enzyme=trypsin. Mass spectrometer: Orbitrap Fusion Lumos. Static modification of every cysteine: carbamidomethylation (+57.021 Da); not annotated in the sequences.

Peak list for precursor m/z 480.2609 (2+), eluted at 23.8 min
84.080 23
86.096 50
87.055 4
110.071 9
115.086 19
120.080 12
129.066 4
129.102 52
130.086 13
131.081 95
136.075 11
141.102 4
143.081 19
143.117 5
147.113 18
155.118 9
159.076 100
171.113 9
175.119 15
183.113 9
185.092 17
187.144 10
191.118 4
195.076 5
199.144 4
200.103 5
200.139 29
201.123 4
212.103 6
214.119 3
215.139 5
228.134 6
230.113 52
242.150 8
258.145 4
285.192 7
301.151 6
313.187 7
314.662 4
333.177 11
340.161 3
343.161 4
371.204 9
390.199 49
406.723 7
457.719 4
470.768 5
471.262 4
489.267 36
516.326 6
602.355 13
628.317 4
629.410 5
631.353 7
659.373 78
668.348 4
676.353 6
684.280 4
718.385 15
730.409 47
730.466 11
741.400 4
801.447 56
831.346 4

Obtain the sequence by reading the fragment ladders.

The precursor is at m/z 480.2609, its charge is 2+, and its neutral mass is 958.507 Da.

The y-ion series, read from the C-terminus, with a start of 19.018 (water plus a proton):
y1 147.113: +128.095 = K
y(n) 333.177: +186.064 = a gap that could be W, or A + D, or E + G
y(n) 390.199: +57.022 = G
y(n) 489.267: +99.068 = V
y(n) 602.355: +113.088 = L/I
y(n) 659.373: +57.018 = G
y(n) 730.409: +71.036 = A
y(n) 801.447: +71.038 = A
From the final y ion to the whole peptide (MH+): 158.07 = a gap that could be A + S, or G + T

In the b series, reading runs from the N-terminus and begins at a proton (1.007):
b2 159.076: +158.069 = a gap that could be A + S, or G + T
b3 230.113: +71.037 = A
b4 301.151: +71.038 = A

That gives {158.069}AAGLVG{186.064}K; these steps do not settle the rest. L stands for leucine or isoleucine, which have the same mass.

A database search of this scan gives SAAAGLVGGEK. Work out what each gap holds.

SA weighs 158.069, for the gap of 158.069.
GE weighs 186.064, for the gap of 186.064.
Its calculated mass is 958.508 Da, and the precursor gives 958.507.

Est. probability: 0.99
Ions assigned: b2 (159.076) | a2 (131.081) | y7 (659.373) | y9 (801.447) | y1-H2O (129.102) | b3 (230.113) | immonium L/I (86.096) | y4 (390.199) | y8 (730.409) | y5 (489.267) | immonium K-NH3 (84.080) | int AA-CO (115.086) | int AA (143.081) | y1 (147.113) | y1-NH3 (130.086) | y6 (602.355) | y3 (333.177) | int GL (171.113) | int AGL (242.150) | int AAGL (313.187) | b3-H2O (212.103) | b4 (301.151) | int AAG (200.103) | int GL-CO (143.117) | int VGGE (343.161) | int AG (129.066) | y2-H2O (258.145) | b5-H2O (340.161) | int AAA (214.119)